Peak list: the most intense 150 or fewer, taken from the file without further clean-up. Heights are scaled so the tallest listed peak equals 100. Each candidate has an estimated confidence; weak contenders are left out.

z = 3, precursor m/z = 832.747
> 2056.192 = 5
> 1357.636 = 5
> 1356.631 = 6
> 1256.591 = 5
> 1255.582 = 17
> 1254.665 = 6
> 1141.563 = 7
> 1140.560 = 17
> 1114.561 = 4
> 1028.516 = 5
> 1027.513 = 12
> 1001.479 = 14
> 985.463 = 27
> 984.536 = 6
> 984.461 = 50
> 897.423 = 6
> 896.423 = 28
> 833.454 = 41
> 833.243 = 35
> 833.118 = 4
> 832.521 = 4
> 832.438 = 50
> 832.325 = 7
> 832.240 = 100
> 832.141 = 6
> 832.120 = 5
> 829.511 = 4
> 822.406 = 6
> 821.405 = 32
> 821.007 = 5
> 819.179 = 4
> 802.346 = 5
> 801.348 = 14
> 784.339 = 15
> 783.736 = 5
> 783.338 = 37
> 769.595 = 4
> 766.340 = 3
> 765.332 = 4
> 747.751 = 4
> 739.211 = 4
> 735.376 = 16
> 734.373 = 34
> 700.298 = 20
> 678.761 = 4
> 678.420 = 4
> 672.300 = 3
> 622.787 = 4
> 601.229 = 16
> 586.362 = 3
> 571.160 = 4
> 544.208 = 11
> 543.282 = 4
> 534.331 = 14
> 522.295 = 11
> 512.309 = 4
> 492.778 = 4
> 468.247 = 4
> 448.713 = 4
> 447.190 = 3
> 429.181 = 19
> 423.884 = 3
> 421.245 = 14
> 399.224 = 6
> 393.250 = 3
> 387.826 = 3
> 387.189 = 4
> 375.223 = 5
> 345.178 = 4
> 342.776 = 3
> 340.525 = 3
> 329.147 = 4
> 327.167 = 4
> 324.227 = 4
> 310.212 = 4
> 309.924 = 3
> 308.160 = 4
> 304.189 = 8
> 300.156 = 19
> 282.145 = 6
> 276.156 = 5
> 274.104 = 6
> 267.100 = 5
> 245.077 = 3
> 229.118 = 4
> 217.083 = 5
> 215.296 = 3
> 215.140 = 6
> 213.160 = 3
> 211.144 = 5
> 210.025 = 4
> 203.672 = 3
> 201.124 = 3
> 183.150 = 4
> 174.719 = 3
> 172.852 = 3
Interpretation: [-17.0265]-QGLM[+15.9949]DGVTLLLTDGVYSPDFVEK - near certain, 99%
Molecular formula: C112H174N24O38S
Monoisotopic mass: 2495.2142 Da
Intensity explained: 49%
Bonds covered: 16 of 22
From protein: Periplasmic binding protein of ABC transporter for natural amino acids (natB, Q55387)
Protein positions: 286-308
Neutral mass: 2495.219 Da
Fragment ions:
- 276.16: y2
- 375.22: y3
- 522.30: y4
- 734.37: y6
- 821.41: y7
- 984.46: y8
- 1140.56: y10
- 1255.58: y11
- 1356.63: y12
- 282.15: b3
- 429.18: b4
- 544.21: b5
- 601.23: b6
- 700.30: b7
- 801.35: b8
- 1027.51: b10
- 783.34: b8-H2O
- 896.42: b9-H2O
- 672.30: a7
- 201.12: internal VT
- 215.14: internal TL
- 217.08: internal TD
- 229.12: internal VE
- 274.10: internal TDG
- 387.19: internal LTDG
- 447.19: internal SPDF
- 735.38: y6 isotope
- 784.34: b8-H2O isotope
- 802.35: b8 isotope
- 822.41: y7 isotope
- 897.42: b9-H2O isotope
- 985.46: y8 isotope
- 1028.52: b10 isotope
- 1141.56: y10 isotope
- 1256.59: y11 isotope
- 1357.64: y12 isotope

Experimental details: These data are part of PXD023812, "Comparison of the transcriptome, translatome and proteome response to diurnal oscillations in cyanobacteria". In terms of species, the sample is from Synechocystis sp. PCC 6803 substr. GT-I. Sample details: strain: PCC 6803 substrain GT-I; material: cells; medium: BG-11; setting: turbidostat photobioreactor, artificial day-night light regime, 7% CO2. Proteins were digested with trypsin. Precursors were fragmented using HCD; instrument: Q Exactive HF.